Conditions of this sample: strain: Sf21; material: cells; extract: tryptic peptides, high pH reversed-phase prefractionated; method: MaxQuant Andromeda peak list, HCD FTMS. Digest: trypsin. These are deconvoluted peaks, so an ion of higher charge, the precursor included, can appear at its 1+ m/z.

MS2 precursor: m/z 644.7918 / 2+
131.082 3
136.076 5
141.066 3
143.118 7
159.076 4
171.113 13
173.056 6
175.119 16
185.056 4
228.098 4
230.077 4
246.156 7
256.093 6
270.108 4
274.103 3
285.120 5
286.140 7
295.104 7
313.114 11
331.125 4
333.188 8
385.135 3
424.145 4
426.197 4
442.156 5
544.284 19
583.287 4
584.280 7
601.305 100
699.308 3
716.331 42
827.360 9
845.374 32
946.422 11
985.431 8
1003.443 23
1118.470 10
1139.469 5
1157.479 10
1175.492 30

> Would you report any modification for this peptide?
No, there is none to report.

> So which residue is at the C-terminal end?
Residue: arginine (R).

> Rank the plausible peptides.
IGDGTEDGPNSAR (99%)

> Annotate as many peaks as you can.
175.119: y_1
246.156: y_2
333.188: y_3
544.284: y_5
601.305: y_6
716.331: y_7
845.374: y_8
946.422: y_9
1003.443: y_10
1118.470: y_11
1175.492: y_12
171.113: b_2
286.140: b_3
584.280: y_6-NH3
699.308: y_7-NH3
827.360: y_8-H2O
985.431: y_10-H2O
1157.479: y_12-H2O
426.197: b_5-H2O
143.118: a_2
131.082: internal GT-CO
141.066: internal GT-H2O
159.076: internal GT
173.056: internal GD
230.077: internal GDG
256.093: internal DGT-H2O
270.108: internal DGP
274.103: internal DGT
331.125: internal GDGT

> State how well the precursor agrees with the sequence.
Using the theoretical m/z of 644.7918, one obtains an error of -0.1 ppm.

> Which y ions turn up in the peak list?
y1, y2, y3, y5, y6, y7, y8, y9, y10, y11 and y12.

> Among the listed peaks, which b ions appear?
b2 and b3.